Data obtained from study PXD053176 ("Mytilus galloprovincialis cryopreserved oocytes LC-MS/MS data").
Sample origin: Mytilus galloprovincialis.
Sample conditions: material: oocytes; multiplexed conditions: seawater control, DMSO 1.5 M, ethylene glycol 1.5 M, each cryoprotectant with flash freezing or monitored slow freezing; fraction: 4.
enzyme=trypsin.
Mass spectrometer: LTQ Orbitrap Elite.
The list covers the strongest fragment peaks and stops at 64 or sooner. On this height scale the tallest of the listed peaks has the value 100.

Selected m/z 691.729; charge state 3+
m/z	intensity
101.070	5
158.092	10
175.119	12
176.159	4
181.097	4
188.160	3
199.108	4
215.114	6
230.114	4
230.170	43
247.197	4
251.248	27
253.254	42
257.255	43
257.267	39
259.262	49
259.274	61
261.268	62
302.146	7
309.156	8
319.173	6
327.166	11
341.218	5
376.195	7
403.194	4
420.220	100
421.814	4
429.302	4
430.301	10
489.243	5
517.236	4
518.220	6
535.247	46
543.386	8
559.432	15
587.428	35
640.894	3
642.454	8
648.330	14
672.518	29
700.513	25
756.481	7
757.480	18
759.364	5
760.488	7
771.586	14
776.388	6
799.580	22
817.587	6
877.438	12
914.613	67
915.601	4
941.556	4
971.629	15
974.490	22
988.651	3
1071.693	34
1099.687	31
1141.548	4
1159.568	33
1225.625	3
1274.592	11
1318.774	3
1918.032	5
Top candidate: [+229.1629]-K[+229.1629]IVN[+0.9840]GQPTQIN[+0.9840]TSGR (confidence 0.99)
Elemental formula: C83[13C]8H155N23[15N]2O29
Monoisotopic mass: 2072.1632 Da
Share of listed intensity explained: 60%
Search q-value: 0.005
Protein match: Hemicentin (MGAL_10B047027, A0A8B6FU41)
Measured neutral mass: 2072.165 Da
Peak identities:
101.070: imm(Q)
158.092: y1-NH3
175.119: y1
181.097: internal PT-H2O
199.108: internal PT
215.114: y2-NH3
230.114: internal TQ
230.170: intact tag
302.146: y3-NH3
309.156: internal QPT-H2O
319.173: y3
327.166: internal QPT
403.194: y4-NH3
420.220: y4
517.236: y5-H2O
518.220: y5-NH3
535.247: y5
559.432: a1
587.428: b1
648.330: y6
672.518: a2
700.513: b2
759.364: y7-NH3
771.586: a3
776.388: y7
799.580: b3
877.438: y8
914.613: b4
971.629: b5
974.490: y9
1071.693: a6
1099.687: b6
1159.568: y11
1274.592: y12